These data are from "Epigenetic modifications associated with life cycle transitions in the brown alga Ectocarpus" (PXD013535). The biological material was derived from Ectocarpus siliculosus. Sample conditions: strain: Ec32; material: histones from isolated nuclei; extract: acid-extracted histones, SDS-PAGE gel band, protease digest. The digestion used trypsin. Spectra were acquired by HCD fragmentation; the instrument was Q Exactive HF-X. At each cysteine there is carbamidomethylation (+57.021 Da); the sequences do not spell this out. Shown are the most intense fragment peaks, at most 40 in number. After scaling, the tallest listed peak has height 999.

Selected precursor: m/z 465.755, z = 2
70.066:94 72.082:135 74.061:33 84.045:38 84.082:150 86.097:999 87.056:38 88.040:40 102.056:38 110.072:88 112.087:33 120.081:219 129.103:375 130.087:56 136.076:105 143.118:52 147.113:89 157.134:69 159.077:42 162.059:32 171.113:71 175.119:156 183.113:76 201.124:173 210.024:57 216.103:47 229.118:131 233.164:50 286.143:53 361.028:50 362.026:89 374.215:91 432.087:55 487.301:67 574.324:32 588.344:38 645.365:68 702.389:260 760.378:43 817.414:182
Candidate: LDGGTLAQR (confidence 99%)
Theoretical neutral mass: 929.4930 Da; Explained intensity: 53%; Bonds covered: 7 of 8; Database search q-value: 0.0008; Taxon: Ectocarpus siliculosus; Precursor neutral mass: 929.495 Da; Stretches of unproven order: A7-Q8
Fragment ions: {"74.061": "imm T", "84.045": "imm Q-NH3", "86.097": "imm L/I", "88.040": "imm D", "112.087": "imm R-NH3", "159.077": "internal GT", "175.119": "y1", "201.124": "a2", "229.118": "b2", "286.143": "b3", "374.215": "y3", "487.301": "y4", "588.344": "y5", "645.365": "y6", "702.389": "y7", "817.414": "y8"}